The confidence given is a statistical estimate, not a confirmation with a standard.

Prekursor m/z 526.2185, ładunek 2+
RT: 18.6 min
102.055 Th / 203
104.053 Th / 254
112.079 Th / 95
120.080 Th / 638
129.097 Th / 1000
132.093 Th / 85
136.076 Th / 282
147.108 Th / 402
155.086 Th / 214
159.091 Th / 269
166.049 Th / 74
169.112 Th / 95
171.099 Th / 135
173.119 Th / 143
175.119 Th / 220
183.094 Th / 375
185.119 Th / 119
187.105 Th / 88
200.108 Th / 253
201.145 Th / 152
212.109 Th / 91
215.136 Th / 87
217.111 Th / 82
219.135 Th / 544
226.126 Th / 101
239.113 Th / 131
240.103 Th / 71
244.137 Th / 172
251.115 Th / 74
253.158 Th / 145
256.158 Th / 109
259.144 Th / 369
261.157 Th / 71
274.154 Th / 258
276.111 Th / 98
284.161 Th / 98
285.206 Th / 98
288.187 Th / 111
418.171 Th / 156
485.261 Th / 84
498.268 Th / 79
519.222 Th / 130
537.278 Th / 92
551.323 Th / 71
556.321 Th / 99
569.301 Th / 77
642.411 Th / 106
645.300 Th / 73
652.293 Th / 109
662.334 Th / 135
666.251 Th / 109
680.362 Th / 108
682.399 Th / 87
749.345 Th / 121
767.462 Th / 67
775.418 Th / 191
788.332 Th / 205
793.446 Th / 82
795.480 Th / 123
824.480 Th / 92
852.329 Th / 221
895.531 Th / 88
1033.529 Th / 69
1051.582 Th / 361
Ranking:
* AQWM[Oxidation]THFD, 75%
Precursor neutral mass: 1050.422 Da
Ions assigned:
102.055 Th / 203 "none"
104.053 Th / 254 "immonium M"
112.079 Th / 95 "none"
120.080 Th / 638 "immonium F"
129.097 Th / 1000 "none"
132.093 Th / 85 "none"
136.076 Th / 282 "none"
147.108 Th / 402 "none"
155.086 Th / 214 "none"
159.091 Th / 269 "immonium W"
166.049 Th / 74 "none"
169.112 Th / 95 "none"
171.099 Th / 135 "none"
173.119 Th / 143 "none"
175.119 Th / 220 "none"
183.094 Th / 375 "none"
185.119 Th / 119 "none"
187.105 Th / 88 "none"
200.108 Th / 253 "none"
201.145 Th / 152 "none"
212.109 Th / 91 "none"
215.136 Th / 87 "none"
217.111 Th / 82 "none"
219.135 Th / 544 "none"
226.126 Th / 101 "none"
239.113 Th / 131 "none"
240.103 Th / 71 "none"
244.137 Th / 172 "none"
251.115 Th / 74 "none"
253.158 Th / 145 "none"
256.158 Th / 109 "none"
259.144 Th / 369 "none"
261.157 Th / 71 "none"
274.154 Th / 258 "none"
276.111 Th / 98 "none"
284.161 Th / 98 "none"
285.206 Th / 98 "none"
288.187 Th / 111 "none"
418.171 Th / 156 "y3"
485.261 Th / 84 "none"
498.268 Th / 79 "none"
519.222 Th / 130 "y4"
537.278 Th / 92 "none"
551.323 Th / 71 "none"
556.321 Th / 99 "none"
569.301 Th / 77 "none"
642.411 Th / 106 "none"
645.300 Th / 73 "none"
652.293 Th / 109 "none"
662.334 Th / 135 "none"
666.251 Th / 109 "y5"
680.362 Th / 108 "none"
682.399 Th / 87 "none"
749.345 Th / 121 "none"
767.462 Th / 67 "none"
775.418 Th / 191 "none"
788.332 Th / 205 "y6-CH4SO"
793.446 Th / 82 "none"
795.480 Th / 123 "none"
824.480 Th / 92 "none"
852.329 Th / 221 "y6"
895.531 Th / 88 "none"
1033.529 Th / 69 "none"
1051.582 Th / 361 "none"

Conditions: Protease used: trypsin.